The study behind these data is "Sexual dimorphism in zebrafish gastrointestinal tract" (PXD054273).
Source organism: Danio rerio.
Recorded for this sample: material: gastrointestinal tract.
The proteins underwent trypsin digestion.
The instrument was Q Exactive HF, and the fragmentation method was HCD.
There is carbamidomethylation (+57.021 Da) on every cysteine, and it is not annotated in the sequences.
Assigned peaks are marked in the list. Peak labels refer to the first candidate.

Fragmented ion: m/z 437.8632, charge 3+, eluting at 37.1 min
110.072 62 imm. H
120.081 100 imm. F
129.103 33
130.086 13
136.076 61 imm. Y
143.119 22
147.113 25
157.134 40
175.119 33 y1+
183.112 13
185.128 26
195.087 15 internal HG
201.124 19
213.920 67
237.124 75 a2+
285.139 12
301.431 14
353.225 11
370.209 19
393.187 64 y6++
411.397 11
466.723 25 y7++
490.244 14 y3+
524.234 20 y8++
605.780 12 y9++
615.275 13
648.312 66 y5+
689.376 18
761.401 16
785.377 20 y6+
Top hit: TYDFHGTWER
Match probability: 0.99
Modifications: none
Elemental formula: C60H78N16O18
Precursor error: -0.2 ppm
Share of listed intensity explained: 60%
Cleavages seen: 7 of 9
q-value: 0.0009
Precursor neutral mass: 1310.568 Da
Specificity: one end was not made by the enzyme
Residues the ladder does not order: G6-T7, W8-E9